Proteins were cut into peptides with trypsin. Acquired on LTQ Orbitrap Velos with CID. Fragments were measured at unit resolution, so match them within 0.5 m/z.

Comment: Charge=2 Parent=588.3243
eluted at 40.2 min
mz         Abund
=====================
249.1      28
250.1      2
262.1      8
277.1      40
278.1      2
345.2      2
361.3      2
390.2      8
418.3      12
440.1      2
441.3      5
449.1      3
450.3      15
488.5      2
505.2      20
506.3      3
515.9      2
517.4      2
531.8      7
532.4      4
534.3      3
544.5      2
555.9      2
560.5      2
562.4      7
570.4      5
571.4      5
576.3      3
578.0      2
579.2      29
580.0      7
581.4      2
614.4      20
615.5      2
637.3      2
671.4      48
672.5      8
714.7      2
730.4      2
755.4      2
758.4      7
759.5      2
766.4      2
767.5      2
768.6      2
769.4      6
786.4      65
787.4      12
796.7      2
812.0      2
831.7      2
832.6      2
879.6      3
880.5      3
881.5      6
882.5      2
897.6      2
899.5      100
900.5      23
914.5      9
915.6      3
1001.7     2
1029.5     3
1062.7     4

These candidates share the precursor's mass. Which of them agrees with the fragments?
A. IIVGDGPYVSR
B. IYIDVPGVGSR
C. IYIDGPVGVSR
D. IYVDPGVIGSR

IYIDGPVGVSR, option C. The b and y ion matches total 6 for A, 14 for B, 18 for C and 8 for D.

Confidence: near certain
Peak assignments: a2+ = 249.1; y2+ = 262.1; b2+ = 277.1; b3+ = 390.2; y4+ = 418.3; y9++ = 450.3; b4+ = 505.2; b4+ M+1 = 506.3; y10++ = 531.8; a5+ = 534.3; b5+ = 562.4; precursor-H2O++ = 579.2; y6+ = 614.4; y6+ M+1 = 615.5; y7+ = 671.4; y7+ M+1 = 672.5; b7+ = 758.4; b7+ M+1 = 759.5; y8-NH3+ = 769.4; y8+ = 786.4; y8+ M+1 = 787.4; y9-H2O+ = 881.5; y9+ = 899.5; y9+ M+1 = 900.5; b9+ = 914.5; b9+ M+1 = 915.6; y10+ = 1062.7